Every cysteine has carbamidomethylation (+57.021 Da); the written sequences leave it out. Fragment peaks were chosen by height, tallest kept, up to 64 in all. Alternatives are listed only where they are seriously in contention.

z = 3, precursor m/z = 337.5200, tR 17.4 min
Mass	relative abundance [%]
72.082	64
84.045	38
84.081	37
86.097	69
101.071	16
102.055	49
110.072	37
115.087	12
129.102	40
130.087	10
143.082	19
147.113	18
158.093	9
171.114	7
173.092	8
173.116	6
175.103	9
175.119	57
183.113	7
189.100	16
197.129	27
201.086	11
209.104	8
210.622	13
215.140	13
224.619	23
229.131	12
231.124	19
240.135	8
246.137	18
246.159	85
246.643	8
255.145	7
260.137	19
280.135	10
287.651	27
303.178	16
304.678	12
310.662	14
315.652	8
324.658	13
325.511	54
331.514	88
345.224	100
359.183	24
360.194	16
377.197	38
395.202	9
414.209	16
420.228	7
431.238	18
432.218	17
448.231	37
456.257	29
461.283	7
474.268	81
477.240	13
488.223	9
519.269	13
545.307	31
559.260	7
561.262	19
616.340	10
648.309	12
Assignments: 175.12 y1+ +R; 246.16 y2+ +A; 345.22 y3+ +V; 173.12 y3++; 474.27 y4+ +E; 545.31 y5+ +A; 616.34 y6+ +A; 395.20 b3+ +EKH; 158.09 y1-NH3+; 229.13 y2-NH3+; 456.26 y4-H2O+; 240.14 b2-H2O+; 189.10 b3-H2O++; 448.23 b4-H2O+; 224.62 b4-H2O++; 519.27 b5-H2O+; 260.14 b5-H2O++; 648.31 b6-H2O+; 324.66 b6-H2O++; 102.06 a1+; 331.51 parent-H2O+++; 115.09 int(AA-CO); 143.08 int(AA); 171.11 int(VA); 173.09 int(AE-CO); 201.09 int(AE); 209.10 int(HA); 72.08 Imm-V; 84.05 Imm-E-H2O; 84.08 Imm-K-NH3; 110.07 Imm-H
Matches:
1) EKHAAEVAR, very strong
Modifications: none; Calculated mass: 1009.5305 Da; Mass error: +7.6 ppm; Intensity explained: 61%; Cleavages seen: 6 of 8; Residues whose order the peaks leave open: E1-H3

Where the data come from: Sample: Homo sapiens. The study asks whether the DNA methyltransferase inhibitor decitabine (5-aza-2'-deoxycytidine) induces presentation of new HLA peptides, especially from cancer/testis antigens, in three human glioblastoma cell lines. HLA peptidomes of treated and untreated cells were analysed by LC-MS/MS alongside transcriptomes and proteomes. Sample conditions: material: glioblastoma cell line cells. Fragmentation was carried out by HCD.